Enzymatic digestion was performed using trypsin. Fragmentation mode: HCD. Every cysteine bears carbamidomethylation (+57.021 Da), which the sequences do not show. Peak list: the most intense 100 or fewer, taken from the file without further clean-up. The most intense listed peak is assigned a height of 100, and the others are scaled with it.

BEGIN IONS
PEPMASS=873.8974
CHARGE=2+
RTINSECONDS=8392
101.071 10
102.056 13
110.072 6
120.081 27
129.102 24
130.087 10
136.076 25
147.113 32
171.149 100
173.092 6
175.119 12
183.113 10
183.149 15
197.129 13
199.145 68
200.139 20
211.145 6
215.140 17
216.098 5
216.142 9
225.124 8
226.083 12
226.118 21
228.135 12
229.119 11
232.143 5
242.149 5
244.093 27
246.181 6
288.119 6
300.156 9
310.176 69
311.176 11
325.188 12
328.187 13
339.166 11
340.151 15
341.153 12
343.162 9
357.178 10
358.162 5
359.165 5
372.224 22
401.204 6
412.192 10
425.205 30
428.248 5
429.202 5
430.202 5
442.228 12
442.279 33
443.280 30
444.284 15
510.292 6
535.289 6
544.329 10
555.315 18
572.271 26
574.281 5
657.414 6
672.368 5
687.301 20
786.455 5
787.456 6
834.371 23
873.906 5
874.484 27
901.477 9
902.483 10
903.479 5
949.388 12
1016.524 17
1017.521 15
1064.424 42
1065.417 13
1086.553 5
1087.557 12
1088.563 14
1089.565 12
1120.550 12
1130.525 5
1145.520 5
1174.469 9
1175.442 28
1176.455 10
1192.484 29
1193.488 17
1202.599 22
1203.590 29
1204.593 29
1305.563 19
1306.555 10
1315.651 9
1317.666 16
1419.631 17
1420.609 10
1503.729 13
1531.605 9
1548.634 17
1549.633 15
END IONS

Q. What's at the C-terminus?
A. K = lysine.

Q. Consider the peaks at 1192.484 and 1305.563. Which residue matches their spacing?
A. A residue mass of 113.084, that of leucine or isoleucine (L/I), matches the observed gap of 113.079.

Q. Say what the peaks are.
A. Q immonium = 101.07, E immonium = 102.06, F immonium = 120.08, y1-H2O = 129.10, y1-NH3 = 130.09, Y immonium = 136.08, y1 = 147.11, a2 = 171.15, b2 = 199.15, internal-NL-CO = 200.14, internal-EN-CO = 216.10, internal-EN-H2O = 226.08, internal-NL = 228.14, internal-VE = 229.12, internal-LQ = 242.15, internal-EN = 244.09, y2 = 310.18, y2 isotope = 311.18, b3 = 328.19, internal-ENL-H2O = 339.17, internal-VEN = 343.16, internal-ENL = 357.18, y3 = 425.21, b4 = 442.23, b5 = 555.32, y4 = 572.27, y5 = 687.30, y6 = 834.37, y7 = 949.39, y8 = 1064.42, y9-H2O = 1174.47, y9-NH3 = 1175.44, y9-NH3 isotope = 1176.46, y9 = 1192.48, y9 isotope = 1193.49, y10 = 1305.56, b12-NH3 = 1420.61, y12 = 1548.63, y12 isotope = 1549.63

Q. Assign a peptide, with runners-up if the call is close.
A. VVENLQDDFDFN[Deamidated]YK, 0.99

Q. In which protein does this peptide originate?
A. Signal transducer and activator of transcription 3 (STAT3, P40763), residues 164 to 177.